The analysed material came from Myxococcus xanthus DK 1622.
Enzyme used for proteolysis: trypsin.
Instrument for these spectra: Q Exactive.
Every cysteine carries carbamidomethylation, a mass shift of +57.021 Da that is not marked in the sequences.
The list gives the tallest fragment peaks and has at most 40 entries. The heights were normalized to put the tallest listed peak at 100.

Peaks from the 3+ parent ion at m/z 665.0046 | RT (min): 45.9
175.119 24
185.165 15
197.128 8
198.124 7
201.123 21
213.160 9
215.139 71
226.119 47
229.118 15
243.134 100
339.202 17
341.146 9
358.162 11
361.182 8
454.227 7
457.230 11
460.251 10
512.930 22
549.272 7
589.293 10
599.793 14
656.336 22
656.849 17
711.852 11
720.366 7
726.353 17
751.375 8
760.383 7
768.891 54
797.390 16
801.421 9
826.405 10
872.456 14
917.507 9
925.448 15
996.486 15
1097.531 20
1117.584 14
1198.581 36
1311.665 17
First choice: IEVDPQLTTAQAHEVADR
Confidence: 0.99
Other possibilities: none in contention
Intensity explained: 82%; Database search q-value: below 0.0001; Taxon: Myxococcus xanthus; Precursor neutral mass: 1991.992 Da; Order not shown by the fragments: I1-E2, A16-D17
Interpreted peaks:
175.119: y(1)
198.124: internal-PQ-CO
201.123: internal-EV-CO
215.139: a(2)
226.119: internal-PQ
229.118: internal-EV
243.134: b(2)
339.202: internal-PQL
341.146: internal-DPQ
361.182: y(3)
454.227: y(8)-H2O 2+
457.230: b(4)
460.251: y(4)
549.272: y(10) 2+
589.293: y(5)
599.793: y(11) 2+
656.336: y(12) 2+
711.852: y(13)-NH3 2+
720.366: y(13) 2+
726.353: y(6)
760.383: y(14)-NH3 2+
768.891: y(14) 2+
797.390: y(7)
826.405: y(15) 2+
925.448: y(8)
996.486: y(9)
1097.531: y(10)
1198.581: y(11)
1311.665: y(12)